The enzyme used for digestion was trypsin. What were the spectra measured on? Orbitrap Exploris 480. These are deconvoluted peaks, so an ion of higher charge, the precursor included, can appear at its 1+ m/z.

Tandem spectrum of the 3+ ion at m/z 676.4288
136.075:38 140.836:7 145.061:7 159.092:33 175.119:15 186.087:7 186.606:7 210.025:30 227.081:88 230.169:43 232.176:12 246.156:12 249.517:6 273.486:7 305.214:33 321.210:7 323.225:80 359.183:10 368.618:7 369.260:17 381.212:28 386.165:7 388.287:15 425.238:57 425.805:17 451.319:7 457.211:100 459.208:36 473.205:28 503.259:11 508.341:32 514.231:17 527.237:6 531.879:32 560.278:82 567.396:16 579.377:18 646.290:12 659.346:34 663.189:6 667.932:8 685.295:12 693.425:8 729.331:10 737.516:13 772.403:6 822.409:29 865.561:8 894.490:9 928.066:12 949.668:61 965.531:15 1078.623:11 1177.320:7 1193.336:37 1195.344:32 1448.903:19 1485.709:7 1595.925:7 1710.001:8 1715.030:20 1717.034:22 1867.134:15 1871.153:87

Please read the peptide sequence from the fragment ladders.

The precursor, m/z 676.4288 with charge state 3+, has neutral mass 2026.265 Da.

y series read C-terminus first; origin at water plus a proton (19.018):
y1 451.319: +432.301 = K(+304.21)
y2 508.341: +57.022 = G
y3 579.377: +71.036 = A
y4 693.425: +114.048 = N
y6 894.490: +201.065 = maybe N + S; order not shown
y7 965.531: +71.041 = A
y8 1078.623: +113.092 = L/I
From the last y ion up to MH+: 948.65 = a gap, not read here

b ladder, starting at 1.007 for a proton, read from the N-terminus:
b1 737.516: +736.509 = K(+304.21) with the terminal +304.21
b3 949.668: +212.152 = maybe L/I + V; order not shown
b ion 1448.903: +499.235 = a gap, not read here
Last b ion to whole peptide (MH+, less water): 560.36 = maybe K(+304.21) + Q; order not shown

These singly charged ions give only part of the sequence: (+304.21)-K(+304.21)[212.152 Da]LA[201.065 Da]NAGK(+304.21). Mass does not tell L from I, so L stands for either.

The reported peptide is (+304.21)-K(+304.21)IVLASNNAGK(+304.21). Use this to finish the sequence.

IV weighs 212.152, for the gap of 212.152.
SN weighs 201.075, for the gap of 201.065.
Its calculated mass is 2026.272 Da, and the precursor gives 2026.265.

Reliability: very high, 99%
Explained peaks: 305.214 cleaved tag, 369.260 b1 2+, 425.805 b2 2+, 451.319 y1, 508.341 y2, 531.879 b4 2+, 567.396 b5 2+, 579.377 y3, 667.932 b7 2+, 693.425 y4, 737.516 b1, 894.490 y6, 949.668 b3, 965.531 y7, 1078.623 y8, 1448.903 b8